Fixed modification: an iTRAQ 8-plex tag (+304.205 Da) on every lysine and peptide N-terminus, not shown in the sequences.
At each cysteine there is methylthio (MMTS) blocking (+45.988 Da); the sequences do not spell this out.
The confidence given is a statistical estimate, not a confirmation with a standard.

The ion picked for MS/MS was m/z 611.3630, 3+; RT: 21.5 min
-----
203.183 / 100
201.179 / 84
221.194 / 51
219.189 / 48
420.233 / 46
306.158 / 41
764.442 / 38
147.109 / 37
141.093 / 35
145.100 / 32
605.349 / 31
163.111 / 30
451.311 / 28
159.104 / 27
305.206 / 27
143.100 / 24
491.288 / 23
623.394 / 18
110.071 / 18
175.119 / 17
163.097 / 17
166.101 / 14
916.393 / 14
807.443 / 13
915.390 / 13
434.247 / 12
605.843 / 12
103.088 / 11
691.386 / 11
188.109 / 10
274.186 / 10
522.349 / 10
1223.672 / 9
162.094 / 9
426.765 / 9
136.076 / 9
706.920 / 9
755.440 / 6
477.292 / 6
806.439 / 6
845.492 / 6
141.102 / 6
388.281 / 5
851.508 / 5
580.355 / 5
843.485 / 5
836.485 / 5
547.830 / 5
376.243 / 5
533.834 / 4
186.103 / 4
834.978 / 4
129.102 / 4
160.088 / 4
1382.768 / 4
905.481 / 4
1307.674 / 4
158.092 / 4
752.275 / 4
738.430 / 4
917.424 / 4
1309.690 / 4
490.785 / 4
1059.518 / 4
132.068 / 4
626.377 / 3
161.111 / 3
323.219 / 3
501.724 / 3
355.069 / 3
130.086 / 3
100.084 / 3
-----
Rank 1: DKELDTAK
Confidence in the match: confident
PTMs: only the fixed ones
Error: -8.0 ppm
Bond coverage: 7 of 7
Residues whose order the peaks leave open: none
Fragment assignments: 305.206 intact tag, 420.233 b1, 426.765 b2^2, 451.311 y1, 490.785 y6^2, 491.288 b3^2, 522.349 y2, 547.830 b4^2, 605.349 b5^2, 623.394 y3, 691.386 b7^2, 706.920 y7^2, 738.430 y4, 851.508 y5

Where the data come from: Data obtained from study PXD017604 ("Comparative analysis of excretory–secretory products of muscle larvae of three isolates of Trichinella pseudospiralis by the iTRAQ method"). Sampled organism(s): Trichinella pseudospiralis. The sample: material: excretory-secretory products of muscle larvae; time: muscle larva stage; isolates mixed: USA, Australia, Russia (2 channels each). The proteins had been digested by trypsin. Instrument used: Q Exactive.